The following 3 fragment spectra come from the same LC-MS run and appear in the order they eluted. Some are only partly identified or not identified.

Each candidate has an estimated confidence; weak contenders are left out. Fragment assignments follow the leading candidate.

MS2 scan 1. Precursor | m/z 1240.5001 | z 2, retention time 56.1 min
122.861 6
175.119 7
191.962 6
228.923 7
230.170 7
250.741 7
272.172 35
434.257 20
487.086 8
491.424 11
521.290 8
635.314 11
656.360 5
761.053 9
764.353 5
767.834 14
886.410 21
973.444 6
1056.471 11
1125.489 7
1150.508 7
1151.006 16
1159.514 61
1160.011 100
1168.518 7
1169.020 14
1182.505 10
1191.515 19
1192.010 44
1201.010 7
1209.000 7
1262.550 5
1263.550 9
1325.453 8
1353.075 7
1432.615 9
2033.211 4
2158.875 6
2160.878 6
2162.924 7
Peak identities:
y1+ +R	175.119
y2+ +P	272.172
y5+ +FSE	635.314
y6+ +E	764.353
y8+ +YE	1056.471
b1+ +[TMTpro]-E	434.257
b2+ +S	521.290
b5+ +YSD	886.410
b6+ +S	973.444
y9-H3PO4+	1125.489
y10-H3PO4+	1262.550
a3+	656.360
precursor-H3PO4++	1191.515
precursor-H3PO4++ isotope	1192.010
Possible sequences:
* [TMTpro]-ESYSDSM[Oxidation]HS[Phospho]YEEFSEPR [very high, 98%]
Monoisotopic mass: 2478.9848 Da
Bonds covered: 9 of 16
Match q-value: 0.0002
Protein: Protein unc-13 homolog A (Unc13a, Q4KUS2)
Position in protein: 236-252
Observed mass: 2478.986 Da

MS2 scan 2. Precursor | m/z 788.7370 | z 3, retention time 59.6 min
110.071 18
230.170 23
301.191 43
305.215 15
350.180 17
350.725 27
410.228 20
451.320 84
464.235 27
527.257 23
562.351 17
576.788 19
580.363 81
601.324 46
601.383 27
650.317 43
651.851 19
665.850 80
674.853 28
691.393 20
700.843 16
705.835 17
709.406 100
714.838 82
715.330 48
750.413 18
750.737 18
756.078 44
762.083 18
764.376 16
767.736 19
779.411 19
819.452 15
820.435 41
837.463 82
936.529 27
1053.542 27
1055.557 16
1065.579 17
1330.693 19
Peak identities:
y1+ +K[TMTpro]	451.320
y2+ +E	580.363
y3+ +E	709.406
y4+ +Q	837.463
y5+ +V	936.529
y2-H2O+	562.351
y3-H2O+	691.393
y4-H2O+	819.452
y4-NH3+	820.435
y4-H2O++	410.228
whole tag	305.215
Possible sequences:
* [TMTpro]-DVPETNFSSM[Oxidation]VQEEK[TMTpro] [high, 90%]
Monoisotopic mass: 2363.1812 Da
Bonds covered: 5 of 14
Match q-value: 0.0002
Protein: Prominin-2 (Prom2, Q3UUY6)
Position in protein: 339-353
Observed mass: 2363.189 Da

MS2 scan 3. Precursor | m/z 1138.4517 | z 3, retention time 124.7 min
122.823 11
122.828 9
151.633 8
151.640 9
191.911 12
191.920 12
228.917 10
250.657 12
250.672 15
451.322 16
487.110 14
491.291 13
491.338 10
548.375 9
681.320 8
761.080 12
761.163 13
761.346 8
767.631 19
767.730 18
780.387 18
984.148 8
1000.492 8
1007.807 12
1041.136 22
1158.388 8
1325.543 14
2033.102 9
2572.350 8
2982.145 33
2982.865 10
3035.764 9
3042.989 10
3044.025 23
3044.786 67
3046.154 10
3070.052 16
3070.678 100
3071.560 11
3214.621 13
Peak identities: none made
Possible sequences: no confident match
Observed mass: 3412.333 Da

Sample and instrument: Species: Mus musculus. The study characterises knock-in mice carrying a human autism-linked Dyrk1a frameshift mutation (I48K) and tests whether early chronic lithium treatment rescues their phenotypes. Whole-brain phospho-proteomes were compared between wild-type and mutant mice, vehicle- or lithium-treated, at postnatal day 21. Only two fraction runs are deposited, so each run likely holds several conditions. Whole brains snap-frozen, trypsin-digested, fractionated by solid-phase extraction; phosphopeptides enriched by site-specific antibody immunoaffinity (protein A beads); LC-MS/MS on Orbitrap Fusion. Sample details: material: whole brain; time: postnatal day 21; extract: phosphopeptide immunoaffinity enrichment. The sample was digested using trypsin. Precursors were fragmented using HCD; instrument: Orbitrap Fusion.